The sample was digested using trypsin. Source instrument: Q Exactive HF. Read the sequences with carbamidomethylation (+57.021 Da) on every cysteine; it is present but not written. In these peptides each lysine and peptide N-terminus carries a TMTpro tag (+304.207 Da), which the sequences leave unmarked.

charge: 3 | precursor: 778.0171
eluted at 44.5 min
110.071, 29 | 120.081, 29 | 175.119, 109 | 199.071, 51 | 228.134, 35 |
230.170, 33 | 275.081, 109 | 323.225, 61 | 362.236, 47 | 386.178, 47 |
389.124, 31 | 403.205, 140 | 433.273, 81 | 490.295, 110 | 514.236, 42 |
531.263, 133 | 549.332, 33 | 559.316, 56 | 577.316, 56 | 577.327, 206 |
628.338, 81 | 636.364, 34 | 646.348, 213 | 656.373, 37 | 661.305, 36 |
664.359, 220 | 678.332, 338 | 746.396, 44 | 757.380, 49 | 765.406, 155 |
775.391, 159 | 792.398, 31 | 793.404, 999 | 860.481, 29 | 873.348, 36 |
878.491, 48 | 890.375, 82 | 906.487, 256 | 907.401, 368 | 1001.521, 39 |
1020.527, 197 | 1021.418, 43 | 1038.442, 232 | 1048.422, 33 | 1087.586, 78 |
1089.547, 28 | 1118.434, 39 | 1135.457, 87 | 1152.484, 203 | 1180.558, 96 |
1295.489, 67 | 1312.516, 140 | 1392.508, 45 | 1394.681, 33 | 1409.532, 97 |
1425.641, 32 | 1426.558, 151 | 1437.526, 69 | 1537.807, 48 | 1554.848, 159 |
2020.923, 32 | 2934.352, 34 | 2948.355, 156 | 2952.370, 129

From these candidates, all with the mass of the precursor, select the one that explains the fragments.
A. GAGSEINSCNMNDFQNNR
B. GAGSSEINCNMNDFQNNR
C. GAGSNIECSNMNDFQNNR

B fits best. Matched b and y ions: 15 for A, 19 for B and 13 for C.

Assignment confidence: confident, 99%
Explained peaks:
mz,ion
120.081,imm F
175.119,y1+
228.134,int(IN)
275.081,int(NC)
362.236,b1+
386.178,y3-NH3+
389.124,int(NCN)
403.205,y3+
433.273,b2+
490.295,b3+
514.236,y4-NH3+
531.263,y4+
549.332,a4+
559.316,b4-H2O+
577.327,b4+
636.364,a5+
646.348,b5-H2O+
661.305,y5-NH3+
664.359,b5+
678.332,y5+
765.406,a6+
775.391,b6-H2O+
793.404,b6+
878.491,a7+
890.375,y7-NH3+
906.487,b7+
907.401,y7+
1020.527,b8+
1021.418,y8-NH3+
1038.442,y8+
1135.457,y9-NH3+
1152.484,y9+
1180.558,b9+
1295.489,y10-NH3+
1312.516,y10+
1409.532,y11-NH3+
1425.641,b11+
1426.558,y11+